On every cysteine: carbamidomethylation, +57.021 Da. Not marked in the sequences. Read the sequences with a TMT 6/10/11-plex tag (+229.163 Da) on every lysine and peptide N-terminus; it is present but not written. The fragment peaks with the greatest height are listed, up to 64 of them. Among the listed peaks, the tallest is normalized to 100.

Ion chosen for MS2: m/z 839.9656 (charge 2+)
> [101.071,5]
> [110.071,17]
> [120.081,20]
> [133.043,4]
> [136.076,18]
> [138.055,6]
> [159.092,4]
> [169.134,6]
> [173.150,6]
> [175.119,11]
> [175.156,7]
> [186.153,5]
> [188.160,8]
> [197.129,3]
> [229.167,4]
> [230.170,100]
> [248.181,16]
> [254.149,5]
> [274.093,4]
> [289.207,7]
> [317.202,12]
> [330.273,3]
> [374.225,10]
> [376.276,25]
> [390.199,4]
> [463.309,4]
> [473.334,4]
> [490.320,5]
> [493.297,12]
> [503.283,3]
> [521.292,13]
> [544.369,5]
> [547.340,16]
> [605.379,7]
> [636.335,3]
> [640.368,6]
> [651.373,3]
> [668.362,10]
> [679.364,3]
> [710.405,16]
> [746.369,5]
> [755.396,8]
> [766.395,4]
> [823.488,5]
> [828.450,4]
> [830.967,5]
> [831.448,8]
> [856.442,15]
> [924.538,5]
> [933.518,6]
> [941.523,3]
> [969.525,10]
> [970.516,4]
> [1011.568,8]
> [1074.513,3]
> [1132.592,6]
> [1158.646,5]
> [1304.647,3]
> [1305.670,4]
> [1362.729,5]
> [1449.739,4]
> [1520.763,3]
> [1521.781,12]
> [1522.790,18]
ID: SGFFSTIYGNK (confidence 0.99)
Modifications: only the fixed ones | Formula: C73[13C]8H121N15[15N]2O21 | Calculated monoisotopic mass: 1677.9132 Da | Precursor mass error: +2.1 ppm | Intensity explained: 62% | Source protein: Complement factor H (CFH, A0A8C0S2A6) | Location: 296-306
Peak identities: [(120.081, "immonium F"), (136.076, "immonium Y"), (230.170, "whole tag"), (289.207, "a_1"), (317.202, "b_1"), (374.225, "b_2"), (376.276, "y_1"), (490.320, "y_2"), (493.297, "a_3"), (503.283, "b_3-H2O"), (521.292, "b_3"), (547.340, "y_3"), (640.368, "a_4"), (668.362, "b_4"), (710.405, "y_4"), (755.396, "b_5"), (823.488, "y_5"), (828.450, "a_6"), (830.967, "prec-H2O++"), (831.448, "prec-NH3++"), (856.442, "b_6"), (924.538, "y_6"), (969.525, "b_7"), (1011.568, "y_7"), (1132.592, "b_8"), (1158.646, "y_8"), (1362.729, "y_10")]
Looks chimeric with: CLQDGVGDVAFLR, charge 2, m/z 839.95; its peaks: y_1 175.119, y_5 605.379, b_4 746.369, y_9 933.518, b_8 1074.513

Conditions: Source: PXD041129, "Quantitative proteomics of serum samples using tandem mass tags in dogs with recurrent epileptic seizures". Material from Canis lupus was analysed. Enzyme used for proteolysis: trypsin. Mass spectrometer used: Q Exactive.